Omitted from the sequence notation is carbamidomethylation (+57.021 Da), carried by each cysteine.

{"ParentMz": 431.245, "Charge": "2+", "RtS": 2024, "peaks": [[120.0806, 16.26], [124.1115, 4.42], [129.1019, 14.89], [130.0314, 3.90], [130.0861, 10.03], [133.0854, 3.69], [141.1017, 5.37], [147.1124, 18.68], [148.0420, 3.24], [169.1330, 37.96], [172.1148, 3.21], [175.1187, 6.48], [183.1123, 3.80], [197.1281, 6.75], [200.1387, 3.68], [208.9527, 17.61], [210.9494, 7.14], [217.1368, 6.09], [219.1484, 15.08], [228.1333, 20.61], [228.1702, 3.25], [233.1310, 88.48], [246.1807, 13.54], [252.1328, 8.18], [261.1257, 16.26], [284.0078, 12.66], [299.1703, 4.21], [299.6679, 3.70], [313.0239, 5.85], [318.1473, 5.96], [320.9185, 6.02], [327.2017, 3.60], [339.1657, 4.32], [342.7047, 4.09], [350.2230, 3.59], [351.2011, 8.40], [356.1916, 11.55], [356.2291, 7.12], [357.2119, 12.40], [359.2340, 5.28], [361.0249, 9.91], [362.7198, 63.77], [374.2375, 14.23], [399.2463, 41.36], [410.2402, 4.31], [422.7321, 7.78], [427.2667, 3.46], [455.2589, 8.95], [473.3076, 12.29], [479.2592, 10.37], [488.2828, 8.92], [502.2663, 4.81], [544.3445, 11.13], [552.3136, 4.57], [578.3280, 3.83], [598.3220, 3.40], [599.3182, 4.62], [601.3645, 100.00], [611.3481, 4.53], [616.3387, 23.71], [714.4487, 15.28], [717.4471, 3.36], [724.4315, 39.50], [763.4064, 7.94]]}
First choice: M[Oxidation]LGAVQVK, 0.99
Molecular formula: C37H68N10O11S
Theoretical neutral mass: 860.4790 Da
Explained intensity: 52%
Bonds covered: 7 of 7
Protein match: Syntaxin-binding protein 6 (STXBP6, Q8NFX7)
Location: 19-26
Taxon: Homo sapiens
Measured neutral mass: 860.475 Da
Assignments:
* 147.1124 = y1+
* 246.1807 = y2+
* 374.2375 = y3+
* 473.3076 = y4+
* 544.3445 = y5+
* 601.3645 = y6+
* 714.4487 = y7+
* 261.1257 = b2+
* 318.1473 = b3+
* 129.1019 = y1-H2O+
* 130.0861 = y1-NH3+
* 228.1702 = y2-H2O+
* 356.2291 = y3-H2O+
* 357.2119 = y3-NH3+
* 197.1281 = b2-CH4SO+
* 552.3136 = b6-CH4SO+
* 233.1310 = a2+
* 399.2463 = precursor-CH4SO++
* 422.7321 = precursor-NH3++
* 228.1333 = GAV internal
* 299.1703 = AVQ internal
* 327.2017 = VQV internal
* 356.1916 = GAVQ internal

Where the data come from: Origin (species): Homo sapiens. Digestion of the proteins employed trypsin. The technique used to fragment the peptides was HCD.